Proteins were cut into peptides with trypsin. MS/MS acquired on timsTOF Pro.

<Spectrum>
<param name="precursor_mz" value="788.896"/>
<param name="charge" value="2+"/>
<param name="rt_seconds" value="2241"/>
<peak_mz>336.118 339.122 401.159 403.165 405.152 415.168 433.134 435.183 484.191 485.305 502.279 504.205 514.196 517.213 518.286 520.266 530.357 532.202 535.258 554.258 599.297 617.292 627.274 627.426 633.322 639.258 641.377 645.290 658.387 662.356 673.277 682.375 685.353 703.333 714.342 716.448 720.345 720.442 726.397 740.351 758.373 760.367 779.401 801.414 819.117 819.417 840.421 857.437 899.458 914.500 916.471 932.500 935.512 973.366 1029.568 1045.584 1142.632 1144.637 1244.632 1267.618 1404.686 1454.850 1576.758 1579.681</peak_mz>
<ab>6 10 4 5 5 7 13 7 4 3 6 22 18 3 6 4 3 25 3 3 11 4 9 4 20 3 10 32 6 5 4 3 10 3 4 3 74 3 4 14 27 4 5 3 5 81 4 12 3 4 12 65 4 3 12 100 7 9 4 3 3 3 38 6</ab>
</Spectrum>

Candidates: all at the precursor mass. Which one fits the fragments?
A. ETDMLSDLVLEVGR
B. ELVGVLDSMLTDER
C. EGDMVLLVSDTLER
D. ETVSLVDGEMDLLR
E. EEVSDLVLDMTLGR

C.

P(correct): 0.99
What each peak is: 403.165 internal-GDMV, 433.134 b4, 504.205 a5, 514.196 b5-H2O, 518.286 y4, 532.202 b5, 617.292 a6, 627.274 b6-H2O, 633.322 y5, 645.290 b6, 703.333 y6-NH3, 720.345 y6, 740.351 b7-H2O, 758.373 b7, 801.414 y7-H2O, 819.417 y7, 857.437 b8, 914.500 y8-H2O, 932.500 y8, 1045.584 y9, 1144.637 y10